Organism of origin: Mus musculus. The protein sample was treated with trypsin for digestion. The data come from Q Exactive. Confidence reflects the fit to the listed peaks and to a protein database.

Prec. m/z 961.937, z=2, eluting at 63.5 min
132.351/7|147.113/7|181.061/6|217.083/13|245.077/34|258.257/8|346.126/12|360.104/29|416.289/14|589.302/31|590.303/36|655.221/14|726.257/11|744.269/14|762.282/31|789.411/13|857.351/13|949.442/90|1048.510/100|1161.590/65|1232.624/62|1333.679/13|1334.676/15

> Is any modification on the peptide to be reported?
Yes, the peptide is modified: carbamidomethylation on C10.

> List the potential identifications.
{"DEDETTALVC[+57.0215]DNGSGLVK": "confident"}

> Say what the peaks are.
1048.510 -> y10, 949.442 -> y9, 1161.590 -> y11, 1232.624 -> y12, 245.077 -> b2, 762.282 -> b7, 360.104 -> b3, 1334.676 -> y13 M+1, 744.269 -> b7-H2O, 416.289 -> y4, 217.083 -> a2, 857.351 -> b8-H2O, 1333.679 -> y13, 789.411 -> y8, 346.126 -> internal DET, 147.113 -> y1

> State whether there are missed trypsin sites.
Zero.

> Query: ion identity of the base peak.
Ion y10 is the peak at m/z 1048.510: the last 10 residues (VCDNGSGLVK), charge 1+.

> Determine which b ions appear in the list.
b2, b3 and b7.

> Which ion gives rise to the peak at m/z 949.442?
The annotation at m/z 949.442 is y9, which stands for the last 9 residues (CDNGSGLVK), charge 1+.